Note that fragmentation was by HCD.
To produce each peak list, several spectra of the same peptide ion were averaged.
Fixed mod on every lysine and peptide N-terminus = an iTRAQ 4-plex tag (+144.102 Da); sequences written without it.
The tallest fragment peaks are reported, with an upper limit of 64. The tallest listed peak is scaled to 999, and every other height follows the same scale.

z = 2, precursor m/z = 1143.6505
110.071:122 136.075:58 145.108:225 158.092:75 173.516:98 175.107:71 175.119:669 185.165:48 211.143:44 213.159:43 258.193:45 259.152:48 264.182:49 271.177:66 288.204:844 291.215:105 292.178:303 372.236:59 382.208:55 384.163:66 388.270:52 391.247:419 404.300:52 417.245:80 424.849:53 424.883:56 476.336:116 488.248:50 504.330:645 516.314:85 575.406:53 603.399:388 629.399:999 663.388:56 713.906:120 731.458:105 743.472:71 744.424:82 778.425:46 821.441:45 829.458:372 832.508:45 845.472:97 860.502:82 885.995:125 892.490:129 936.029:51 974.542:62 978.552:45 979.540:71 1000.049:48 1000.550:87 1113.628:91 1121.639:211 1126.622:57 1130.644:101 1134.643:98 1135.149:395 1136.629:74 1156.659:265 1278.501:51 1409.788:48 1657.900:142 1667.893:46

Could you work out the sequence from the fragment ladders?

Neutral precursor mass: 2285.286 Da, from m/z 1143.6505 at charge 2+.

Starting from water plus a proton (19.018), the y series reads from the C-terminus:
y1 175.119: +156.101 = R
y2 288.204: +113.085 = L/I
y3 417.245: +129.041 = E
y4 516.314: +99.069 = V
y5 629.399: +113.085 = L/I
y6 744.424: +115.025 = D
y7 845.472: +101.048 = T
y ion 1156.659: +311.187 = residues not identified by this step
Step from the last y ion to MH+: 1129.63 = residues not identified by this step

b-ion series, N-terminus onward, starting at 1.007 (a proton):
b1 292.178: +291.171 = F with the terminal +144.10
b2 391.247: +99.069 = V
b3 504.330: +113.083 = L/I
b4 603.399: +99.069 = V
b5 731.458: +128.059 = Q
b6 860.502: +129.044 = E
b7 974.542: +114.040 = N
b8 1130.644: +156.102 = R
b ion 1657.900: +527.256 = residues not identified by this step

Together the steps give FVLVQENR[311.187 Da]TDLVELR, with each open stretch written as its mass. L stands for leucine or isoleucine, which have the same mass.

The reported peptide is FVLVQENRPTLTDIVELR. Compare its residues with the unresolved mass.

311.187 = PTL (calculated 311.185)
Calculated mass 2285.287 Da; observed 2285.286 Da.

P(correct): 0.99
Peak annotations:
y5	629.399
y2	288.204
y1	175.119
b3	504.330
b2	391.247
b4	603.399
b13 2+	829.458
b1	292.178
y10	1156.659
cleaved tag	145.108
b13	1657.900
b14 2+	885.995
y12 2+	713.906
a3	476.336
b5	731.458
b8	1130.644
p-H2O 2+	1134.643
y7	845.472
b8-NH3	1113.628
b16 2+ isotope	1000.550
y4	516.314
b6	860.502
y6	744.424
y3	417.245
y1-NH3	158.092
y2-NH3	271.177
b7	974.542
a4	575.406
a1	264.182
int(VL-CO)	185.165
b16 2+	1000.049
y13 2+	778.425
a6	832.508
int(VL)	213.159